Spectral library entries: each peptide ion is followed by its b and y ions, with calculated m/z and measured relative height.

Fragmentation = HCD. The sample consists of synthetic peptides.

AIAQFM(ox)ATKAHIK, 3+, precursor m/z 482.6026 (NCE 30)
* 147.113; 0.35 [y(1)]
* 185.128; 0.30 [b(2)]
* 256.166; 0.03 [b(3)]
* 260.197; 0.15 [y(2)]
* 397.256; 0.03 [y(3)]
* 458.258; 0.06 [y(8)(2+)]
* 468.293; 0.06 [y(4)]
* 489.758; 0.02 [b(9)(2+)]
* 531.792; 0.32 [y(9)(2+)]
* 595.821; 0.10 [y(10)(2+)]
* 631.340; 1.00 [y(11)(2+)]
* 687.882; 0.02 [y(12)(2+)]
* 697.436; 0.07 [y(6)]
* 768.473; 0.12 [y(7)]
* 915.508; 0.09 [y(8)]
* 1062.576; 0.14 [y(9)]

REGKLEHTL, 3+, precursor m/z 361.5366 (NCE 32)
* 132.102; 0.34 [y(1)]
* 233.150; 0.22 [y(2)]
* 236.137; 0.03 [b(4)(2+)]
* 286.151; 0.38 [b(2)]
* 292.679; 0.10 [b(5)(2+)]
* 343.172; 0.59 [b(3)]
* 357.201; 0.10 [b(6)(2+)]
* 370.208; 0.12 [y(3)]
* 425.730; 1.00 [b(7)(2+)]
* 471.267; 0.56 [b(4)]
* 476.254; 0.08 [b(8)(2+)]
* 499.251; 0.08 [y(4)]
* 584.352; 0.11 [b(5)]
* 612.335; 0.06 [y(5)]
* 713.394; 0.23 [b(6)]

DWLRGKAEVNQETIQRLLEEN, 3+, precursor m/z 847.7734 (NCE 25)
* 133.061; 0.43 [y(1)]
* 262.103; 0.25 [y(2)]
* 302.114; 0.07 [b(2)]
* 391.146; 0.31 [y(3)]
* 478.751; 0.09 [b(8)(2+)]
* 504.230; 0.12 [y(4)]
* 528.285; 0.16 [b(9)(2+)]
* 585.307; 0.14 [b(10)(2+)]
* 617.314; 0.06 [y(5)]
* 649.336; 0.24 [b(11)(2+)]
* 713.857; 0.36 [b(12)(2+)]
* 764.381; 0.17 [b(13)(2+)]
* 773.415; 0.27 [y(6)]
* 820.923; 0.18 [b(14)(2+)]
* 884.952; 0.23 [b(15)(2+)]
* 901.474; 0.35 [y(7)]
* 956.495; 0.08 [b(8)]
* 963.003; 0.16 [b(16)(2+)]
* 1014.558; 0.18 [y(8)]
* 1019.545; 0.33 [b(17)(2+)]
* 1055.563; 0.08 [b(9)]
* 1076.087; 1.00 [b(18)(2+)]
* 1115.605; 0.24 [y(9)]
* 1140.608; 0.57 [b(19)(2+)]
* 1205.130; 0.19 [b(20)(2+)]
* 1244.648; 0.16 [y(10)]

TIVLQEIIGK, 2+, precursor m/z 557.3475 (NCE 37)
* 147.113; 0.06 [y(1)]
* 204.134; 0.31 [y(2)]
* 215.139; 1.00 [b(2)]
* 314.207; 0.16 [b(3)]
* 317.218; 0.37 [y(3)]
* 344.205; 0.01 [y(6)(2+)]
* 400.747; 0.01 [y(7)(2+)]
* 427.292; 0.01 [b(4)]
* 430.302; 0.18 [y(4)]
* 555.350; 0.08 [b(5)]
* 559.345; 0.15 [y(5)]
* 684.393; 0.01 [b(6)]
* 687.404; 0.15 [y(6)]
* 800.488; 0.22 [y(7)]
* 899.556; 0.25 [y(8)]
* 1012.640; 0.01 [y(9)]

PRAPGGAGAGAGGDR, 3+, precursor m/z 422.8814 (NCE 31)
* 175.119; 0.15 [y(1)]
* 238.117; 0.05 [y(5)(2+)]
* 240.140; 0.04 [b(5)(2+)]
* 254.161; 0.04 [b(2)]
* 266.627; 0.03 [y(6)(2+)]
* 268.651; 0.07 [b(6)(2+)]
* 302.146; 0.02 [y(7)(2+)]
* 304.169; 0.15 [b(7)(2+)]
* 325.198; 0.04 [b(3)]
* 332.680; 0.26 [b(8)(2+)]
* 347.167; 0.09 [y(3)]
* 368.198; 0.09 [b(9)(2+)]
* 396.709; 0.08 [b(10)(2+)]
* 404.189; 0.78 [y(4)]
* 475.226; 0.28 [y(5)]
* 479.272; 0.04 [b(5)]
* 532.247; 1.00 [y(6)]
* 536.294; 0.26 [b(6)]
* 603.284; 0.12 [y(7)]
* 607.331; 0.18 [b(7)]
* 660.306; 0.18 [y(8)]
* 664.353; 0.59 [b(8)]
* 735.390; 0.12 [b(9)]
* 792.411; 0.12 [b(10)]

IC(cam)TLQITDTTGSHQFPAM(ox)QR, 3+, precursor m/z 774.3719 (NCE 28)
* 175.119; 0.12 [y(1)]
* 274.122; 0.77 [b(2)]
* 375.170; 0.51 [b(3)]
* 488.254; 0.12 [b(4)]
* 515.748; 0.05 [y(8)(2+)]
* 587.775; 0.08 [y(10)(2+)]
* 616.312; 0.14 [b(5)]
* 618.303; 0.50 [y(5)]
* 638.299; 0.07 [y(11)(2+)]
* 688.822; 0.21 [y(12)(2+)]
* 729.396; 0.05 [b(6)]
* 746.336; 0.42 [y(13)(2+)]
* 765.371; 0.55 [y(6)]
* 796.860; 1.00 [y(14)(2+)]
* 853.402; 0.89 [y(15)(2+)]
* 893.430; 0.24 [y(7)]
* 917.431; 0.78 [y(16)(2+)]
* 973.973; 0.44 [y(17)(2+)]
* 1024.497; 0.98 [y(18)(2+)]
* 1030.489; 0.06 [y(8)]
* 1104.512; 0.16 [y(19)(2+)]
* 1174.542; 0.08 [y(10)]

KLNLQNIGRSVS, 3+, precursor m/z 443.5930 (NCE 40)
* 106.050; 0.27 [y(1)]
* 205.118; 0.03 [y(2)]
* 242.186; 0.07 [b(2)]
* 356.229; 0.18 [b(3)]
* 441.264; 0.03 [b(8)(2+)]
* 448.251; 0.05 [y(4)]
* 469.313; 0.13 [b(4)]
* 505.273; 1.00 [y(5)]
* 597.372; 0.07 [b(5)]
* 618.357; 0.17 [y(6)]
* 711.415; 0.07 [b(6)]
* 732.400; 0.18 [y(7)]

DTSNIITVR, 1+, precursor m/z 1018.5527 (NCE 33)
* 175.119; 0.43 [y(1)]
* 217.082; 0.06 [b(2)]
* 274.187; 0.06 [y(2)]
* 375.235; 0.07 [y(3)]
* 418.157; 0.33 [b(4)]
* 488.319; 0.06 [y(4)]
* 531.241; 0.51 [b(5)]
* 601.403; 0.06 [y(5)]
* 644.325; 0.10 [b(6)]
* 715.446; 0.03 [y(6)]
* 745.373; 0.05 [b(7)]
* 802.478; 0.04 [y(7)]
* 844.441; 0.02 [b(8)]
* 903.526; 1.00 [y(8)]